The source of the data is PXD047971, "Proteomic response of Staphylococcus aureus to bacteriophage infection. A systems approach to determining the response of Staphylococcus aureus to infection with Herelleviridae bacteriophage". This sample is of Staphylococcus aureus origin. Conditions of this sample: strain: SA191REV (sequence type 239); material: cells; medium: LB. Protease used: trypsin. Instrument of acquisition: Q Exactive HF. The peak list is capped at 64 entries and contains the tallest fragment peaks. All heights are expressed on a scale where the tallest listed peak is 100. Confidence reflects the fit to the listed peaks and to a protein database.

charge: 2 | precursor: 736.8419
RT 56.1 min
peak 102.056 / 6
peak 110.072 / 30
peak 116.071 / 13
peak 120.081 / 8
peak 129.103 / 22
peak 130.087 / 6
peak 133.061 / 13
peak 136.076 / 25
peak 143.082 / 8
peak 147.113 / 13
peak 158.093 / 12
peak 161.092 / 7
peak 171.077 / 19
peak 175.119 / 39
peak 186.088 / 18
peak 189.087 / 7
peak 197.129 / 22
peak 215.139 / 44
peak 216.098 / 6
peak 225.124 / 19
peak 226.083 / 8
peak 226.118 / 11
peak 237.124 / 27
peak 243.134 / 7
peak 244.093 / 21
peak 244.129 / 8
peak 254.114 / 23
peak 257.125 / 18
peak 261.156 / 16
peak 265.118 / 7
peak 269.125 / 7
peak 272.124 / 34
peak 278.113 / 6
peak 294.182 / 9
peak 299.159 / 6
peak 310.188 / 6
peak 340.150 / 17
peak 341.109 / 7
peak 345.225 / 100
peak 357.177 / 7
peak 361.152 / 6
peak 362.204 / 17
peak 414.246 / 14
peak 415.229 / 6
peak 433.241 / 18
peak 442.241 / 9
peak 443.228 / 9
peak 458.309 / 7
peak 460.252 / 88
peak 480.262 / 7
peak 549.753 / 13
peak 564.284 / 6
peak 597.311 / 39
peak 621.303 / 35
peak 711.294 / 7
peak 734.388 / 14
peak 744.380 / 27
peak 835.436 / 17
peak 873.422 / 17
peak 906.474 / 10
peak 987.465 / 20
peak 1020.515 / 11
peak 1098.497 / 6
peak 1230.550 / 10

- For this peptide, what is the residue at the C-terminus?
  R, arginine.

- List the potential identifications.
  ELDQNEFHN[+0.9840]GIR
P(correct): 99%

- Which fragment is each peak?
  * 175.119 = y1
* 345.225 = y3
* 460.252 = y4
* 597.311 = y5
* 744.380 = y6
* 873.422 = y7
* 987.465 = y8
* 1230.550 = y10
* 243.134 = b2
* 158.093 = y1-17
* 442.241 = y4-18
* 443.228 = y4-17
* 1098.497 = y9-17
* 549.753 = y9-17^2
* 225.124 = b2-18
* 340.150 = b3-18
* 711.294 = b6-18
* 102.056 = a1
* 215.139 = a2
* 216.098 = int. DQ-28
* 244.093 = int. DQ
* 357.177 = int. LDQ
* 110.072 = imm H
* 120.081 = imm F

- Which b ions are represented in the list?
  b2.

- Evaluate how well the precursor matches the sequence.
  Error in ppm: +0.1 (calculated m/z 736.8419).